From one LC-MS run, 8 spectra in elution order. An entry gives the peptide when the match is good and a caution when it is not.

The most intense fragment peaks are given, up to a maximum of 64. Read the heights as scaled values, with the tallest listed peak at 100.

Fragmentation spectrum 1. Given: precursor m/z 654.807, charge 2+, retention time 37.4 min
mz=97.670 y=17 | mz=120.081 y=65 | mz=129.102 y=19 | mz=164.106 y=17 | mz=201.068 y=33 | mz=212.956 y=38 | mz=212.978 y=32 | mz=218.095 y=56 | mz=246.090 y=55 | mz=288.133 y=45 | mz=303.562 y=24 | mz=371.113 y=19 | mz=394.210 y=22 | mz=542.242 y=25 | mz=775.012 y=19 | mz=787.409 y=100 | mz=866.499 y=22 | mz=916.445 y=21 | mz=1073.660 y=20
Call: AC[Propionamide]FEPANQMVK
Probability correct: 85%
Calculated mass: 1307.6002 Da | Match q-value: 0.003
Matched peaks:
787.409	y7
394.210	y7++
916.445	y8
246.090	b2
129.102	y1-H2O
218.095	a2
542.242	internal PANQM
120.081	imm(F)

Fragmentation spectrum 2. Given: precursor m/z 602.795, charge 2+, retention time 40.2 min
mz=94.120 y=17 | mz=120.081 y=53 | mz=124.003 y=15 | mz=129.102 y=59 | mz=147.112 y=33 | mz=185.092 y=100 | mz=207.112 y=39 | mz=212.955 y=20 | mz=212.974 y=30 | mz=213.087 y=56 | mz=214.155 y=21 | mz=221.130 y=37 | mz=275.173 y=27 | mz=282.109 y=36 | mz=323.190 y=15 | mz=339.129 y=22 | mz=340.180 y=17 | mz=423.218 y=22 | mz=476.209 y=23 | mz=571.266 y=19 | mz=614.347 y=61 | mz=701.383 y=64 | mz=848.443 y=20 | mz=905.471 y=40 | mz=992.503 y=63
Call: DPSGFSPE[Methyl]VQK
Probability correct: 85%
Calculated mass: 1203.5772 Da | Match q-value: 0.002
Matched peaks:
147.112	y1
275.173	y2
614.347	y5
701.383	y6
848.443	y7
905.471	y8
992.503	y9
213.087	b2
129.102	y1-H2O
282.109	b3-H2O
339.129	b4-H2O
185.092	a2
120.081	imm(F)

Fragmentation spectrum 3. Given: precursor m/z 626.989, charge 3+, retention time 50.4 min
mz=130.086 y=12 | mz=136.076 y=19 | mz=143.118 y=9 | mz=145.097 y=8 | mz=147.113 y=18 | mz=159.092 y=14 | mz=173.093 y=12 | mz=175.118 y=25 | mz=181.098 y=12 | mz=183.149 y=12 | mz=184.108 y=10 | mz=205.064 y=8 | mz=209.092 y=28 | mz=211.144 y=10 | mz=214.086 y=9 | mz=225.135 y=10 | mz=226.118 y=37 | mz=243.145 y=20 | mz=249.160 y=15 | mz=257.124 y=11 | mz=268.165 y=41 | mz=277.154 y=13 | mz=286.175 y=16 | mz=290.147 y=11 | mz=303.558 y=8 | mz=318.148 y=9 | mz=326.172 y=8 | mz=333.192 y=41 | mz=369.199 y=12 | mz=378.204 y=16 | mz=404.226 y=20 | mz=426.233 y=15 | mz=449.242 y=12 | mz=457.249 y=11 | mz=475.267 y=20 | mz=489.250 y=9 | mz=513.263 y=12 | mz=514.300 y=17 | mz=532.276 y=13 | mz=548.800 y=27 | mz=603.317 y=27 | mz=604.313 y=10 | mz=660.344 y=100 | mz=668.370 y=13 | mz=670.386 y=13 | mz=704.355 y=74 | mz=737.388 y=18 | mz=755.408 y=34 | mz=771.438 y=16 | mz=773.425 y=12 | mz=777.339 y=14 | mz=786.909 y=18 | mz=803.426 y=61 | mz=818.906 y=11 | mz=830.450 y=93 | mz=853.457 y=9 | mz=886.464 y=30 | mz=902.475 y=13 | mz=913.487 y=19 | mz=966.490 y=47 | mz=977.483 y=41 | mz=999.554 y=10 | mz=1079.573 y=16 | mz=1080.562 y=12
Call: NKPTLNSFM[Oxidation]GLGQAAWK
Probability correct: 99%
Calculated mass: 1877.9458 Da | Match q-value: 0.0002
Matched peaks:
147.113	y1
333.192	y2
404.226	y3
475.267	y4
603.317	y5
660.344	y6
773.425	y7
830.450	y8
977.483	y9
489.250	y9++
818.906	y15++
243.145	b2
668.370	b6
755.408	b7
378.204	b7++
902.475	b8
130.086	y1-NH3
913.487	y9-CH4SO
457.249	y9-CH4SO++
786.909	y15-CH4SO++
225.135	b2-H2O
226.118	b2-NH3
326.172	b6-NH3++
737.388	b7-H2O
369.199	b7-H2O++
205.064	internal M[Oxidation]G
257.124	internal GQA
318.148	internal M[Oxidation]GL
426.233	internal PTLN
513.263	internal PTLNS
159.092	imm(W)

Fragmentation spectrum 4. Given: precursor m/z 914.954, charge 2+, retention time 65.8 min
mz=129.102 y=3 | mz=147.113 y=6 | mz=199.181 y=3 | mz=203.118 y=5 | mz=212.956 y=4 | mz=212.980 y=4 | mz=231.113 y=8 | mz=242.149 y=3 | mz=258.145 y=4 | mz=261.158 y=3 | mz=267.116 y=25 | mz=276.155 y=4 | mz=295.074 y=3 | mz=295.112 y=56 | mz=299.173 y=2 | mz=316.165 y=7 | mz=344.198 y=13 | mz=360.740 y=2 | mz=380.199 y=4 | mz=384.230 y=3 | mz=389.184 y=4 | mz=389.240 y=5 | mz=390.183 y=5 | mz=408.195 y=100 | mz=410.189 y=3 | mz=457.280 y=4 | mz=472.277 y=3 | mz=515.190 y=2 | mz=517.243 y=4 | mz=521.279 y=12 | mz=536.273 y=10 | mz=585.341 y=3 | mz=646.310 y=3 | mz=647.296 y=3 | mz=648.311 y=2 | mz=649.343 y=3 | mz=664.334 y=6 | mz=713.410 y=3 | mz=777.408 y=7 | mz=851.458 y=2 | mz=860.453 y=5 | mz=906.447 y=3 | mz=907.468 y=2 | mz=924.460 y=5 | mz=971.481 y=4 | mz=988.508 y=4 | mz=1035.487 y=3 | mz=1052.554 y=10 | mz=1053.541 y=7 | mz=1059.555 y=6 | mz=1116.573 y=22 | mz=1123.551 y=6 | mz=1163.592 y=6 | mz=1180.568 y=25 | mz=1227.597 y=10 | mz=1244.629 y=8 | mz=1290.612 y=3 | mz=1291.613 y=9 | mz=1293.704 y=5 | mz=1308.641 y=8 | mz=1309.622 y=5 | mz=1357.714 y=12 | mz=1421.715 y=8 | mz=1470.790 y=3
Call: M[Oxidation]FLLQGAQMLQM[Dioxidation]LEK
Probability correct: 75%
Other candidates: M[Oxidation]FLLQGAQM[Dioxidation]LQMLEK, probability 15%
The peaks do not settle the modification site.
Matched peaks for the first candidate:
147.113	y1
276.155	y2
389.240	y3
924.460	y7
1123.551	y9
1180.568	y10
1308.641	y11
1421.715	y12
295.112	b2
408.195	b3
521.279	b4
649.343	b5
129.102	y1-H2O
258.145	y2-H2O
1035.487	y8-NH3
1290.612	y11-H2O
1291.613	y11-NH3
646.310	y11-NH3++
231.113	b2-CH4SO
344.198	b3-CH4SO
390.183	b3-H2O
457.280	b4-CH4SO
585.341	b5-CH4SO
267.116	a2
380.199	a3
906.447	prec-NH3++
242.149	internal LQ
261.158	internal FL
299.173	internal LQG

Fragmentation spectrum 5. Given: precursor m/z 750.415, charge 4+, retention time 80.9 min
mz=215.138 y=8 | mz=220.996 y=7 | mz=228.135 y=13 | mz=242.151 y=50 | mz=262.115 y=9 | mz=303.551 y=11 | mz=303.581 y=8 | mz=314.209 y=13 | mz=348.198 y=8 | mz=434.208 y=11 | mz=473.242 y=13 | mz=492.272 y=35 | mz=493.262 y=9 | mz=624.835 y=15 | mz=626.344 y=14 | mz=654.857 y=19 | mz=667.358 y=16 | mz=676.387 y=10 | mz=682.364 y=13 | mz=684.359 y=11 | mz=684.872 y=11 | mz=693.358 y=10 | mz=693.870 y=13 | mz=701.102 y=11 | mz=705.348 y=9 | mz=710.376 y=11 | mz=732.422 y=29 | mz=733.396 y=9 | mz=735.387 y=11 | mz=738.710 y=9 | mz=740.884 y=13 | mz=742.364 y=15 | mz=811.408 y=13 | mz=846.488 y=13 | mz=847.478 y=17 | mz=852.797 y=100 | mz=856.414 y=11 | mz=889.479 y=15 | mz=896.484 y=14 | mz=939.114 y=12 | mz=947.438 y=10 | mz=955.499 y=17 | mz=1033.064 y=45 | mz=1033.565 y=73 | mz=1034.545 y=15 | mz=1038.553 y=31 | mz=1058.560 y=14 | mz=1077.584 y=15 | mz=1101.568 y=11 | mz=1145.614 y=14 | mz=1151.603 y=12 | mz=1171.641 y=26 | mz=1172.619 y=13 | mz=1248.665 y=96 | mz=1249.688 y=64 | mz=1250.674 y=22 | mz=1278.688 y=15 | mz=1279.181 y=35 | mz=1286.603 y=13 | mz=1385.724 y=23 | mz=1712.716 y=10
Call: TVIQPGISHPDIQLLHPINLEFFVNR isolated at M+1
Probability correct: 90%
Calculated mass: 2996.6236 Da | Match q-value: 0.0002
Matched peaks:
682.364	y5
811.408	y6
1038.553	y8
1151.603	y9
1248.665	y10
624.835	y10++
1385.724	y11
693.358	y11++
1033.064	y17++
1278.688	y22++
852.797	y22+++
314.209	b3
1145.614	b11
693.870	b13++
684.359	y11-H2O++
684.872	b13-H2O++
1033.565	y17++ M+1
1279.181	y22++ M+1

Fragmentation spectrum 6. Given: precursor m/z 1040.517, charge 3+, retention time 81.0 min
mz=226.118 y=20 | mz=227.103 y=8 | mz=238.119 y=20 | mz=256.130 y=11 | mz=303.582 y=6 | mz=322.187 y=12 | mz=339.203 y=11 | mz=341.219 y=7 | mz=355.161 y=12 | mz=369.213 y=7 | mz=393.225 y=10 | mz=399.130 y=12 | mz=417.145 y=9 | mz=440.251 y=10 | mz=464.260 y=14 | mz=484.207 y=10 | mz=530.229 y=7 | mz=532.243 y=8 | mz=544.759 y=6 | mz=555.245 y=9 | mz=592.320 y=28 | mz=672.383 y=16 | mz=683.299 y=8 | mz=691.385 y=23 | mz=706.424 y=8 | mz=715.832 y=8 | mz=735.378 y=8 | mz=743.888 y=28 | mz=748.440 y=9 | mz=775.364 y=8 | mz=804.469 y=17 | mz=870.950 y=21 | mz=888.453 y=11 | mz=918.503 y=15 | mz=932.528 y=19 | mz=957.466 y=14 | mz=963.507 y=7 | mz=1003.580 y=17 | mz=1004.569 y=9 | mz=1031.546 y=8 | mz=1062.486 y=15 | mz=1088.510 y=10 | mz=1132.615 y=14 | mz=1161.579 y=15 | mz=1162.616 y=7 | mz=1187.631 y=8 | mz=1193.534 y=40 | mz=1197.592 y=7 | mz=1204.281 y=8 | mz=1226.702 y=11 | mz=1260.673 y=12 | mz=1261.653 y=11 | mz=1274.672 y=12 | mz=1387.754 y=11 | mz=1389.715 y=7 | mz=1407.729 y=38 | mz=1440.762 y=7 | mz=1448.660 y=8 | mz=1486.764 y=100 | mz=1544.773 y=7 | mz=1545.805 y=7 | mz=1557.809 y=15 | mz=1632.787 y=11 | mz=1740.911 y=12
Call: LPGFTETAAC[Propionamide]MPTGLAPEQEAQLVQAAFR isolated at M+1
Probability correct: 99%
Calculated mass: 3117.5263 Da | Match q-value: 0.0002
Matched peaks:
322.187	y2
393.225	y3
464.260	y4
592.320	y5
691.385	y6
804.469	y7
932.528	y8
1003.580	y9
1132.615	y10
1260.673	y11
1389.715	y12
1486.764	y13
743.888	y13++
1557.809	y14
963.507	y18++
888.453	b9
1062.486	b10
1193.534	b11
1448.660	b14
1632.787	b16
735.378	y13-NH3++
227.103	internal PE
238.119	internal PTG-H2O
256.130	internal PTG
339.203	internal GLAP
341.219	internal QLV
355.161	internal PEQ
369.213	internal PTGL
440.251	internal PTGLA
484.207	internal PEQE
532.243	internal PGFTE
555.245	internal PEQEA
683.299	internal PEQEAQ

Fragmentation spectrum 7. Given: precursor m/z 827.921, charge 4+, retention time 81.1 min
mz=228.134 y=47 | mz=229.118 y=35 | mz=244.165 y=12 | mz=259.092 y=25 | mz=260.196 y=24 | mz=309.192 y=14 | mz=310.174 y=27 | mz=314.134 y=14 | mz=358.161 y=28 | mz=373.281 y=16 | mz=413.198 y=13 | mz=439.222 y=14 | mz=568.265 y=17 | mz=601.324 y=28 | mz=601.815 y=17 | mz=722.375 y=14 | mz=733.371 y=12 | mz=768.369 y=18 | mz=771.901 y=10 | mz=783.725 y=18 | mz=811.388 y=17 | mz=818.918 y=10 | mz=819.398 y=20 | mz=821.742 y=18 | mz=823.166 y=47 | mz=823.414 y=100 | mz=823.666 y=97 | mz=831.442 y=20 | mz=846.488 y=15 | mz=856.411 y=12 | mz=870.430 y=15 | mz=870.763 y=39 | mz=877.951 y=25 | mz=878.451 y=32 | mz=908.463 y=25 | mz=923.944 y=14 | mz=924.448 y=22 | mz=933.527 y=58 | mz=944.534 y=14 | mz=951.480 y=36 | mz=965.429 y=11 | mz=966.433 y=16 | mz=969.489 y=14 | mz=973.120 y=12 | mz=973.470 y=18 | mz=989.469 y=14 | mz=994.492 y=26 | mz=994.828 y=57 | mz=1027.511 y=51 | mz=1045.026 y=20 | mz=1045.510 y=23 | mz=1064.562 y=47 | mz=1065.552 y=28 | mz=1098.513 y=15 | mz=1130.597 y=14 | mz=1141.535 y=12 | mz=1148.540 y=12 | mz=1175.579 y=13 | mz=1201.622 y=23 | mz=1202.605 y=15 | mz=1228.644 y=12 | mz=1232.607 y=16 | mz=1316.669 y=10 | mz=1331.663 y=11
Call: QVVEEIFNPERPDPVDIEHMSSGLTDLLK isolated at M+1
Probability correct: 85%
Other candidates: QVVEEIFN[Deamidated]PERPDPVDIEHMSSGLTDLLK, probability 10%
Either deamidation, or the instrument picked a heavier isotope.
Calculated mass: 3306.6442 Da | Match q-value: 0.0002
Matched peaks for the first candidate:
260.196	y2
373.281	y3
846.488	y8
933.527	y9
1064.562	y10
1201.622	y11
601.324	y11++
722.375	y13++
877.951	y16++
783.725	y21+++
821.742	y22+++
870.763	y23+++
908.463	y24+++
951.480	y25+++
994.492	y26+++
1027.511	y27+++
228.134	b2
309.192	b3-H2O
310.174	b3-NH3
439.222	b4-NH3
568.265	b5-NH3
768.369	b13-H2O++
923.944	b16-H2O++
924.448	b16-NH3++
1045.026	b18-H2O++
1045.510	b18-NH3++
823.166	prec-H2O++++
823.414	prec-NH3++++
229.118	internal VE
259.092	internal EE
358.161	internal VEE
823.666	prec-NH3++++ M+1
878.451	y16++ M+1
994.828	y26+++ M+1

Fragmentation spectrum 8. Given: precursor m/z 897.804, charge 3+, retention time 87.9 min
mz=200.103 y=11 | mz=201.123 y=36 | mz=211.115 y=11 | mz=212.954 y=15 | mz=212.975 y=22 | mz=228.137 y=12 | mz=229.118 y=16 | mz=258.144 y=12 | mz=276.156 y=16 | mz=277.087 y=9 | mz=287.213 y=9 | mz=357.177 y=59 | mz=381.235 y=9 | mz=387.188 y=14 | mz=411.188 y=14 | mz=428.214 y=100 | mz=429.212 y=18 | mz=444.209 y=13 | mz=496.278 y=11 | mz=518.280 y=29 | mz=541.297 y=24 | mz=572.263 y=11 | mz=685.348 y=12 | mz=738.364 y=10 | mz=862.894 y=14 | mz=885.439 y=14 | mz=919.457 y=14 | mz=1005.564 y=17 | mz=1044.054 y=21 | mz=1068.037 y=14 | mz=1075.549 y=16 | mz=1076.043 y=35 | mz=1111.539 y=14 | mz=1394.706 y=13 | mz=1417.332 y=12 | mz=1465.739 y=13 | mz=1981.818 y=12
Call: DIQALPTGSTQLAEM[Oxidation]IFNLLLEEK isolated at M+1
Probability correct: 90%
Calculated mass: 2689.3884 Da | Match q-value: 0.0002
Matched peaks:
276.156	y2
518.280	y4
1005.564	y8
1394.706	y11
1465.739	y12
1075.549	y19++
229.118	b2
357.177	b3
428.214	b4
541.297	b5
258.144	y2-H2O
387.188	y3-H2O
411.188	b4-NH3
201.123	a2
200.103	internal QA
277.087	internal EM[Oxidation]
444.209	internal PTGST
1076.043	y19++ M+1

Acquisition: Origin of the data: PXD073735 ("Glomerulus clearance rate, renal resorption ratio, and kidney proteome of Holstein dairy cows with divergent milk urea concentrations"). Sampled organism(s): Bos taurus. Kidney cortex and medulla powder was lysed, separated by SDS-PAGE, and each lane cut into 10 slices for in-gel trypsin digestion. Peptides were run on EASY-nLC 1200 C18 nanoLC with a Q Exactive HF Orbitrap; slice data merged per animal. Recorded for this sample: strain: German Holstein; material: kidney cortex and medulla; medium: total mixed ration, 15% crude protein. Digested with trypsin. Acquisition instrument: Q Exactive HF.